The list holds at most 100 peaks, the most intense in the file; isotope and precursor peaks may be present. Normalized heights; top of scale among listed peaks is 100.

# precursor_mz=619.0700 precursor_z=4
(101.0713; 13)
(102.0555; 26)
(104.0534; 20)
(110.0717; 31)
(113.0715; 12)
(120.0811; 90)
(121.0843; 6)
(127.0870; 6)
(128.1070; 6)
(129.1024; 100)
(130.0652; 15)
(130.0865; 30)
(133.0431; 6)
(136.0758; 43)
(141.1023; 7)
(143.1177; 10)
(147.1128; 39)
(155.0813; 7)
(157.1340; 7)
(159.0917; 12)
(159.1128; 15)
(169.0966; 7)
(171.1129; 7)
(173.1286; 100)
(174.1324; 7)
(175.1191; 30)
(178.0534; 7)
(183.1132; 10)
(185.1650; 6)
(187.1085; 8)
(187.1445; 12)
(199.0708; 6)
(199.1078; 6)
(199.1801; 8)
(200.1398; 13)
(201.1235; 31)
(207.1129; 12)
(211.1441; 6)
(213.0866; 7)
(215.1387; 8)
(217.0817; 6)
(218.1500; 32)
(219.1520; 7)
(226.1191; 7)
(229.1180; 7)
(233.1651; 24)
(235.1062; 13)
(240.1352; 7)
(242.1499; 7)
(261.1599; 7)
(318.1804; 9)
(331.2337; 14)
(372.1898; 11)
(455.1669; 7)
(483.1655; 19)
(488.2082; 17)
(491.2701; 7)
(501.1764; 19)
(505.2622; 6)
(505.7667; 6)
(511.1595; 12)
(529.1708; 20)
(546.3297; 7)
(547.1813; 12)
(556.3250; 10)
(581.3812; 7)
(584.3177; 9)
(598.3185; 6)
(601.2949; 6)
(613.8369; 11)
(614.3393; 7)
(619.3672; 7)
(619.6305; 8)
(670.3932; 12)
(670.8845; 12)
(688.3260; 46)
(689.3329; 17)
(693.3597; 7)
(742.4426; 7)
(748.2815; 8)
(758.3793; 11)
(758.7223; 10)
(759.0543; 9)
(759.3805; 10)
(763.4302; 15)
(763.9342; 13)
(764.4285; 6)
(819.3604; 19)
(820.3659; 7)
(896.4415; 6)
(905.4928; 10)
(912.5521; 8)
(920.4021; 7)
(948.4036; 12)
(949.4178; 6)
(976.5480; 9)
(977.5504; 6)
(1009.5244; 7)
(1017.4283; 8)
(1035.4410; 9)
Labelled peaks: 147.1128 is y1 +K; 218.1500 is y2 +A; 331.2337 is y3 +I; 581.3812 is y5 +HL; 556.3250 is y9^2+; 613.8369 is y10^2+ +D; 763.4302 is y13^2+ +SVL; 758.3793 is y19^3+; 201.1235 is b2 +SL; 688.3260 is b6; 819.3604 is b7 +M; 948.4036 is b8 +E; 1035.4410 is b9 +S; 129.1024 is y1-H2O; 130.0865 is y1-NH3; 200.1398 is y2-H2O; 183.1132 is b2-H2O; 1017.4283 is b9-H2O; 173.1286 is a2; 488.2082 is internal-SRED; 102.0555 is E immonium; 104.0534 is M immonium; 110.0717 is H immonium; 174.1324 is a2 isotope; 219.1520 is y2 isotope; 614.3393 is y10^2+ isotope; 689.3329 is b6 isotope; 763.9342 is y13^2+ isotope; 820.3659 is b7 isotope
Best candidate: SLSREDMESVLDKMRDHLIAK
Estimated confidence: very strong
Modified residues: none | Formula: C103H177N31O35S2 | Calculated mass: 2472.2465 Da | Precursor mass error: +1.8 ppm | Share of listed intensity explained: 46% | Species: Homo sapiens | Order not shown by the fragments: S1-L2, S3-D6, V10-L11, K13-D16, H17-L18

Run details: The biological material was derived from Homo sapiens. Recorded for this sample: material: peripheral blood mononuclear cells; treatment: inflammatory stimulation plus dexamethasone; extract: nuclear proteins; method: Q Exactive LC-MS/MS. For digestion, trypsin was used. The fragments were produced by HCD.